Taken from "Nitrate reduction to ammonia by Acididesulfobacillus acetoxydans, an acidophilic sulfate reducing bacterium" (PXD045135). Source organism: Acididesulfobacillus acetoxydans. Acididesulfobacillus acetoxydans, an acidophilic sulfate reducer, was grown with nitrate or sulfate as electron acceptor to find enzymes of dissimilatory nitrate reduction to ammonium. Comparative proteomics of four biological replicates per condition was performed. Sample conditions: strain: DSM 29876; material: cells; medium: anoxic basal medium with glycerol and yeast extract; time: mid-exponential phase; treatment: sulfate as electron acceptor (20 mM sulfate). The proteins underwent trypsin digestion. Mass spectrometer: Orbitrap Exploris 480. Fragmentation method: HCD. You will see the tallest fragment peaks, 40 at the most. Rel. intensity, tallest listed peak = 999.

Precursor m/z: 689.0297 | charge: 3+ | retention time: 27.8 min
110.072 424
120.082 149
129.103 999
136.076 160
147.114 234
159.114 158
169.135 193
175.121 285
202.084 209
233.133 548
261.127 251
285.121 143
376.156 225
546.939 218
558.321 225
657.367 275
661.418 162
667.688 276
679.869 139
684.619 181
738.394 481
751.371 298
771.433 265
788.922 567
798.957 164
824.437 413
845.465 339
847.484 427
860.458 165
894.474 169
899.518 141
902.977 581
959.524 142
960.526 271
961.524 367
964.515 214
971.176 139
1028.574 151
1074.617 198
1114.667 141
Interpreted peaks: immonium H at 110.072; immonium F at 120.082; immonium Y at 136.076; y1 at 175.121; a2 at 233.133; b2 at 261.127; b3 at 376.156; y4 at 558.321; y12^2+ at 738.394; y6 at 771.433; y13^2+ at 788.922; y14^2+ at 845.465; y15^2+ at 902.977; y16^2+ at 959.524; y8 at 1028.574
Call: M(ox)LDLTGYNLEKNVHVFR [secure]
Modifications: oxidation on M1 | Elemental formula: C92H145N25O27S | Calculated mass: 2064.0462 Da | Precursor mass error: +10.2 ppm | Intensity explained: 43% | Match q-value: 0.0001 | Species: Acididesulfobacillus acetoxydans | Order not shown by the fragments: G6-L9, E10-K11, N12-V13, H14-F16